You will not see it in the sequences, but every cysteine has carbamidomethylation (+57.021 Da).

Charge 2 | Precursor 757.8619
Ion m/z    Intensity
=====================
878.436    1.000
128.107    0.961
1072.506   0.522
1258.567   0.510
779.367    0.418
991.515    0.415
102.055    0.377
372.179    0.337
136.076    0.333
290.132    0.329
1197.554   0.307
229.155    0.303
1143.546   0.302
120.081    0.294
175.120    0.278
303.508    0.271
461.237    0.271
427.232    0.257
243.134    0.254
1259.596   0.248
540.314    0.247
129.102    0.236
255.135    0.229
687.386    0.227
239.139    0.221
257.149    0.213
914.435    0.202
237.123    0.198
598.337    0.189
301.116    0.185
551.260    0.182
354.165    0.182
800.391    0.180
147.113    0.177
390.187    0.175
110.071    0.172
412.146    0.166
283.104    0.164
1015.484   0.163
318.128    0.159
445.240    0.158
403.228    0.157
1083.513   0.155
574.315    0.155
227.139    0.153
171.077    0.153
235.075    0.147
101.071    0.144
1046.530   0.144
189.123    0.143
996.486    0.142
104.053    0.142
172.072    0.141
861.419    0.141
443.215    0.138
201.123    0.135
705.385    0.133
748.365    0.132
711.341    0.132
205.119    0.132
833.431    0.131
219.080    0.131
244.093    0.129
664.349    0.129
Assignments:
  175.120 y1 +R
  598.337 y4 +YFL
  800.391 y6 +SD
  914.435 y7 +N
  1015.484 y8 +T
  1072.506 y9 +G
  1143.546 y10 +A
  1258.567 y11 +D
  257.149 b2 +[Acetyl]-LT
  372.179 b3 +D
  443.215 b4 +A
  239.139 b2-18
  354.165 b3-18
  128.107 a1
  229.155 a2
  244.093 int DAG
  120.081 imm F
  136.076 imm Y
Proposed peptide: [Acetyl]-LTDAGTNSDYFLR, probability 0.80
Precursor neutral mass: 1513.709 Da

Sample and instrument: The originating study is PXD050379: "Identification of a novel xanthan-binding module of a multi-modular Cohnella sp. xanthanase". This one is from Cohnella sp. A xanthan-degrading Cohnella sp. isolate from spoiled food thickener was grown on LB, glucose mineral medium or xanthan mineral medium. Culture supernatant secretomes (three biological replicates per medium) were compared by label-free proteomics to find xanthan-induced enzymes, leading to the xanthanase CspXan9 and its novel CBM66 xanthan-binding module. Experimental condition: strain: 56 VKM B-36720; genome: JAZDQE000000000; material: culture supernatant (secretome); extract: in-gel tryptic digest. The protease used was trypsin. Instrument: Q Exactive HF (fragmentation by HCD).